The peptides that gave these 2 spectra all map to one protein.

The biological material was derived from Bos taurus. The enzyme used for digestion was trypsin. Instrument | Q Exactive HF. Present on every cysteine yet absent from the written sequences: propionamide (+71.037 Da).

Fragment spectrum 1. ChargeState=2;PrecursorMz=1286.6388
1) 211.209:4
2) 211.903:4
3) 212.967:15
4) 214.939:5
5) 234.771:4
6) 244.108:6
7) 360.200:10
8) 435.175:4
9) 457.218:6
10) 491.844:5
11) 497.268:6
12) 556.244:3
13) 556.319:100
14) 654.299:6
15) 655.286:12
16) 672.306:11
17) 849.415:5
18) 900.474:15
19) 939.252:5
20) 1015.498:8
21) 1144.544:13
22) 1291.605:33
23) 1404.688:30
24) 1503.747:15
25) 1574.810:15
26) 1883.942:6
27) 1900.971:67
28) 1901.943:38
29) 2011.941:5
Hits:
  VGWNSQPTQAVIFEDCAVPVANR [99%]
Ion assignments:
1) 211.209:4 "?"
2) 211.903:4 "?"
3) 212.967:15 "?"
4) 214.939:5 "?"
5) 234.771:4 "?"
6) 244.108:6 "internal GW"
7) 360.200:10 "y3+"
8) 435.175:4 "?"
9) 457.218:6 "b4+"
10) 491.844:5 "?"
11) 497.268:6 "internal PTQAV"
12) 556.244:3 "?"
13) 556.319:100 "y5+"
14) 654.299:6 "b6-H2O+"
15) 655.286:12 "b6-NH3+"
16) 672.306:11 "b6+"
17) 849.415:5 "?"
18) 900.474:15 "y8+"
19) 939.252:5 "?"
20) 1015.498:8 "y9+"
21) 1144.544:13 "y10+"
22) 1291.605:33 "y11+"
23) 1404.688:30 "y12+"
24) 1503.747:15 "y13+"
25) 1574.810:15 "y14+"
26) 1883.942:6 "y17-NH3+"
27) 1900.971:67 "y17+"
28) 1901.943:38 "?"
29) 2011.941:5 "?"

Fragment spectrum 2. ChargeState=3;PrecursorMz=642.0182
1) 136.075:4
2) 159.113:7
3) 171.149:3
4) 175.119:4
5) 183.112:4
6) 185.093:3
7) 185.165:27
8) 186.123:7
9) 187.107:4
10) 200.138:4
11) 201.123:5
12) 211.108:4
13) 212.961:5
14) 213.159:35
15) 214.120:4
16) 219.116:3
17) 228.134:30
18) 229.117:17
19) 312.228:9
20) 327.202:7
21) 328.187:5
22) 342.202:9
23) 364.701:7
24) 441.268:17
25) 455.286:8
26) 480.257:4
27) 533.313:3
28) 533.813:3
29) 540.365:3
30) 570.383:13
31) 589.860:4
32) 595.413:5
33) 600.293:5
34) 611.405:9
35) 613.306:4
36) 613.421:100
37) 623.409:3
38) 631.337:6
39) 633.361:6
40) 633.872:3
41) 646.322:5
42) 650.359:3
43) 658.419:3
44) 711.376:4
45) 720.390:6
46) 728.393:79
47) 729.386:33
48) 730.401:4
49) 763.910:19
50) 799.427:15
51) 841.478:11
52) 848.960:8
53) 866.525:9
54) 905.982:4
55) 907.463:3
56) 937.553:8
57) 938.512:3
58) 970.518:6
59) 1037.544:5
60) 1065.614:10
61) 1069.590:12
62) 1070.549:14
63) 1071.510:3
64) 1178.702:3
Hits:
  INVASCSLGAAHASIVLAR [99%]
Ion assignments:
1) 136.075:4 "?"
2) 159.113:7 "?"
3) 171.149:3 "?"
4) 175.119:4 "y1+"
5) 183.112:4 "?"
6) 185.093:3 "?"
7) 185.165:27 "?"
8) 186.123:7 "?"
9) 187.107:4 "?"
10) 200.138:4 "a2+"
11) 201.123:5 "?"
12) 211.108:4 "b2-NH3+"
13) 212.961:5 "?"
14) 213.159:35 "?"
15) 214.120:4 "?"
16) 219.116:3 "?"
17) 228.134:30 "b2+"
18) 229.117:17 "?"
19) 312.228:9 "?"
20) 327.202:7 "b3+"
21) 328.187:5 "?"
22) 342.202:9 "?"
23) 364.701:7 "?"
24) 441.268:17 "?"
25) 455.286:8 "?"
26) 480.257:4 "?"
27) 533.313:3 "y11++"
28) 533.813:3 "y11++ M+1"
29) 540.365:3 "?"
30) 570.383:13 "?"
31) 589.860:4 "y12++"
32) 595.413:5 "?"
33) 600.293:5 "?"
34) 611.405:9 "?"
35) 613.306:4 "?"
36) 613.421:100 "?"
37) 623.409:3 "?"
38) 631.337:6 "?"
39) 633.361:6 "y13++"
40) 633.872:3 "?"
41) 646.322:5 "?"
42) 650.359:3 "?"
43) 658.419:3 "y6+"
44) 711.376:4 "y14-H2O++"
45) 720.390:6 "y14++"
46) 728.393:79 "?"
47) 729.386:33 "?"
48) 730.401:4 "?"
49) 763.910:19 "y15++"
50) 799.427:15 "y16++"
51) 841.478:11 "?"
52) 848.960:8 "y17++"
53) 866.525:9 "y8+"
54) 905.982:4 "y18++"
55) 907.463:3 "?"
56) 937.553:8 "y9+"
57) 938.512:3 "?"
58) 970.518:6 "?"
59) 1037.544:5 "?"
60) 1065.614:10 "y11+"
61) 1069.590:12 "?"
62) 1070.549:14 "?"
63) 1071.510:3 "?"
64) 1178.702:3 "y12+"
Likely also present: IVVELPPSVNSK/2 at m/z 641.37, with b2+ 213.159, b3+ 312.228, b4+ 441.268, y6+ 631.337, y7+ 728.393, y8+ 841.478, y9+ 970.518, y10+ 1069.590

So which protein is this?
Isobutyryl-CoA dehydrogenase, mitochondrial (ACAD8, Q0NXR6).

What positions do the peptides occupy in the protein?
VGWNSQPTQAVIFEDCAVPVANR (237-259), INVASCSLGAAHASIVLAR (279-297).

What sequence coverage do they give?
The protein has 416 residues and they cover 42 of them (10%).